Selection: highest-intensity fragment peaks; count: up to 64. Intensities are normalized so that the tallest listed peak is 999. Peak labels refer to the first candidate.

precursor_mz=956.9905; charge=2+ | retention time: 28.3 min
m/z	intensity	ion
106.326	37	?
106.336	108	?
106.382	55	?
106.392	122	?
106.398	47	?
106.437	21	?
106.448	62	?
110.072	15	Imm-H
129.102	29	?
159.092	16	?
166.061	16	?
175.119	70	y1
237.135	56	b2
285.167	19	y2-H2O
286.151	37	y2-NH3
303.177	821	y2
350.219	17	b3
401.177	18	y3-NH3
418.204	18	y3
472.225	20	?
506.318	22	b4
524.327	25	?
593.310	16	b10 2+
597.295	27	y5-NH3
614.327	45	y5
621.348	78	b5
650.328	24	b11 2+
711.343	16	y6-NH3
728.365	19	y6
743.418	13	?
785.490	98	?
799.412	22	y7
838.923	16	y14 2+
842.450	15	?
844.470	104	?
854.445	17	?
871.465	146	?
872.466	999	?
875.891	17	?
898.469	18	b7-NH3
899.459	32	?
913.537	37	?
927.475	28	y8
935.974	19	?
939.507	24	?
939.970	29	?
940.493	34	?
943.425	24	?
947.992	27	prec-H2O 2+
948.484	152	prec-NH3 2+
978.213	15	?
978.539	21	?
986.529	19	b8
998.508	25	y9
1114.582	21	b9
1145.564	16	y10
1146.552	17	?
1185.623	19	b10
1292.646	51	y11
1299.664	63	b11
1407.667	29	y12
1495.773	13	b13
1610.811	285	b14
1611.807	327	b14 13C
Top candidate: VHIRDFFAQANPVDQR
Probability correct: 0.99
Other candidates: -
PTMs: none; Chemical formula: C85H129N27O24; Matched intensity: 52%; Cleavages seen: 13 of 15; Source protein: beta-galactosidase (Amuc_0824, B2UQC2); Organism: Akkermansia muciniphila; Order not shown by the fragments: V1-H2, P12-V13

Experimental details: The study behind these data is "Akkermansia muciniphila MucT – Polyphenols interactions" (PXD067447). The material is from Akkermansia muciniphila ATCC BAA-835. Recorded for this sample: strain: MucT (ATCC BAA-835); material: cells; medium: basal medium; treatment: vehicle control; time: 21 h. The protease here was trypsin. Peptides were fragmented with HCD and the spectra were recorded on Orbitrap Exploris 480.